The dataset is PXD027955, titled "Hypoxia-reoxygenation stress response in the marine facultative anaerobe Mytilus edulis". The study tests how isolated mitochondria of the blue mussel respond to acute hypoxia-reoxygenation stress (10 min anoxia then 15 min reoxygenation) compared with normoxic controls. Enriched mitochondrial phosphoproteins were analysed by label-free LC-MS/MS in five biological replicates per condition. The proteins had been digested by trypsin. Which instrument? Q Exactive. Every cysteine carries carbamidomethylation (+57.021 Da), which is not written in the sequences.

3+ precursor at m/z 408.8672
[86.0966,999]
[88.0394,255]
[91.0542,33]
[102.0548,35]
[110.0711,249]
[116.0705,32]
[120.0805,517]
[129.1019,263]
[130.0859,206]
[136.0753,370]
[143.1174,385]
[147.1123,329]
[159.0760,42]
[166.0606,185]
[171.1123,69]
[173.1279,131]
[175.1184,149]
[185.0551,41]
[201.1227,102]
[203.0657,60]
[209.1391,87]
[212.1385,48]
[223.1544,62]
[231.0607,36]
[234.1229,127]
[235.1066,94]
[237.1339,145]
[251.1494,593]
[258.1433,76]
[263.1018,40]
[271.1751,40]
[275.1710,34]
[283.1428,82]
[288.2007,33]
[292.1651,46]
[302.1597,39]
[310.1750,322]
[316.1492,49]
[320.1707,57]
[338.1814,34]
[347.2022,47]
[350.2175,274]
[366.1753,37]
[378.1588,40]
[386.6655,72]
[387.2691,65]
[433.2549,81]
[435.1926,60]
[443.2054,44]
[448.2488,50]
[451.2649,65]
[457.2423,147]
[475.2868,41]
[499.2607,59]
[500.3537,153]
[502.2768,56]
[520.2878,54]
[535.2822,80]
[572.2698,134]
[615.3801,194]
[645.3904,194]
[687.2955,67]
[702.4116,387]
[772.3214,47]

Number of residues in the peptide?
It contains 10 residues.

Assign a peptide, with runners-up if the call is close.
IHVTSDDFYK [secure, 99%]

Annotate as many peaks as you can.
L/I immonium	86.0966
D immonium	88.0394
H immonium	110.0711
F immonium	120.0805
y1-H2O	129.1019
y1-NH3	130.0859
Y immonium	136.0753
y1	147.1123
internal VT-CO	173.1279
internal SD-H2O	185.0551
internal VT	201.1227
internal SD	203.0657
internal HV-CO	209.1391
a2	223.1544
internal DD	231.0607
internal DF-CO	235.1066
internal HV	237.1339
b2	251.1494
internal DF	263.1018
y2-H2O	292.1651
y2	310.1750
internal HVT-H2O	320.1707
internal HVT	338.1814
b3	350.2175
b4-H2O	433.2549
b4	451.2649
y3	457.2423
b5-H2O	520.2878
y4	572.2698
y5	687.2955

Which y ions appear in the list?
y1, y2, y3, y4 and y5.

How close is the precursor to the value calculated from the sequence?
Calculated m/z 408.8680 implies an error of -2.0 ppm.

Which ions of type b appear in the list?
b2, b3 and b4.

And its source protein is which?
MMEL1 (MEDL_17309, A0A8S3R7I6), residues 523 to 532.